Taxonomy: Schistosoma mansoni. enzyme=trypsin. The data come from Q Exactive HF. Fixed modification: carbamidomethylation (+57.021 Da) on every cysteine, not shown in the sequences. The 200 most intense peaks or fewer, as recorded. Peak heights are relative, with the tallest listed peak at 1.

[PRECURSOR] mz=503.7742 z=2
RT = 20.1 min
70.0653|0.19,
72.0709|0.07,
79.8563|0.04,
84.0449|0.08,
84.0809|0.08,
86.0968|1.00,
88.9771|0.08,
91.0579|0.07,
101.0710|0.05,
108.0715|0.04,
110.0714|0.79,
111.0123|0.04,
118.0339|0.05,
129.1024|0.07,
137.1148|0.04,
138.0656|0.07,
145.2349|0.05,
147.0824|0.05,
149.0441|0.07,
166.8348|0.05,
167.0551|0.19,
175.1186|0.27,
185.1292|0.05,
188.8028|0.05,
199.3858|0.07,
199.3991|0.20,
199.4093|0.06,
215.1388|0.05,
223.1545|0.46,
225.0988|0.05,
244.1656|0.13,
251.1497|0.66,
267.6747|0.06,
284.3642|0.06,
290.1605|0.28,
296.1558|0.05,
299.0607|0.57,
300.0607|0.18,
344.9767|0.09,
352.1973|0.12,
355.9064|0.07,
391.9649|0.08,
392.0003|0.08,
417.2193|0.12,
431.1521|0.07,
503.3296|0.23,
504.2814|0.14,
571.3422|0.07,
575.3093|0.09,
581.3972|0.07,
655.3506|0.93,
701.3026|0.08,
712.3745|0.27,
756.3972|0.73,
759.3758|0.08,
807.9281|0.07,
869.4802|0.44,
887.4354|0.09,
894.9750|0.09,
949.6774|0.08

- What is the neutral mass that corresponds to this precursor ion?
  First m/z − 1.00728, then × 2: 1005.534 Da.

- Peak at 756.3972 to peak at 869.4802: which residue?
  The step is 113.0830; leucine or isoleucine (L/I) has residue mass 113.0841 and matches it.

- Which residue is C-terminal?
  That is arginine (R).

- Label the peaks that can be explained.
  y(1) +R at 175.1186; y(6) at 655.3506; y(7) +T at 756.3972; y(8) +L at 869.4802; b(2) +HL at 251.1497; b(3) +T at 352.1973; a(2) at 223.1545; int(LT) at 215.1388; imm. P at 70.0653; imm. Q-17 at 84.0449; imm. L/I at 86.0968; imm. Q at 101.0710; imm. H at 110.0714

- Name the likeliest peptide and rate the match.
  {"HLTPQASPR": "firm, 99%"}

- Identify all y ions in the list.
  y1, y6, y7 and y8.

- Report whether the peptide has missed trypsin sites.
  Zero.

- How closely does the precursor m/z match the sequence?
  From the calculated m/z, 503.7751, an error of -1.7 ppm follows.

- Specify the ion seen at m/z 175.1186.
  The signal at m/z 175.1186 is annotated y(1): the last residue (R), charge 1+.